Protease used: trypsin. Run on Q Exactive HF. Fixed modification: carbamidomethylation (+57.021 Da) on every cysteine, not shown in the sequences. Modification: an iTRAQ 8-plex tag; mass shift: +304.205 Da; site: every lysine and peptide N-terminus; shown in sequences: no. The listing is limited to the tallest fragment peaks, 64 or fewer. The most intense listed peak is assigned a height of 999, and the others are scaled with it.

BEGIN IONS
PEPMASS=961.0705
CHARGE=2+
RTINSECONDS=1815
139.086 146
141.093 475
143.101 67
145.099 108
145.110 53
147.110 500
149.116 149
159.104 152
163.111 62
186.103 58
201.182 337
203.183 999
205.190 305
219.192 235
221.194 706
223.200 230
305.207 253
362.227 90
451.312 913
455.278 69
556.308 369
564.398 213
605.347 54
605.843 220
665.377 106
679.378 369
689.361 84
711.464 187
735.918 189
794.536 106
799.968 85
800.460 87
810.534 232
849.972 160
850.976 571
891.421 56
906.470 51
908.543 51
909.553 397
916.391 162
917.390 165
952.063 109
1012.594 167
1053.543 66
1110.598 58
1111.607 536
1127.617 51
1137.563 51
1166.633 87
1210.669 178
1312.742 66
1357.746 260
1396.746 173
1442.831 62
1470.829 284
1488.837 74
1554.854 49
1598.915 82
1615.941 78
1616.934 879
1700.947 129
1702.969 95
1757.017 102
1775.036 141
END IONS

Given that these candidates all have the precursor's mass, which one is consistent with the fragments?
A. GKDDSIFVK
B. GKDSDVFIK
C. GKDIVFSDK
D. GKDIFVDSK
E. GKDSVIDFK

Candidate B. Matching b and y ions: 11 for A, 17 for B, 9 for C, 8 for D and 8 for E.

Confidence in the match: 0.90
Ions assigned:
* 305.21 = cleaved tag
* 362.23 = b1
* 451.31 = y1
* 556.31 = b5++
* 564.40 = y2
* 605.84 = b6++
* 679.38 = b7++
* 711.46 = y3
* 735.92 = b8++
* 794.54 = b2
* 810.53 = y4
* 909.55 = b3
* 952.06 = prec-H2O++
* 1012.59 = y6
* 1110.60 = y7-NH3
* 1111.61 = b5
* 1127.62 = y7
* 1210.67 = b6
* 1357.75 = b7
* 1442.83 = a8
* 1470.83 = b8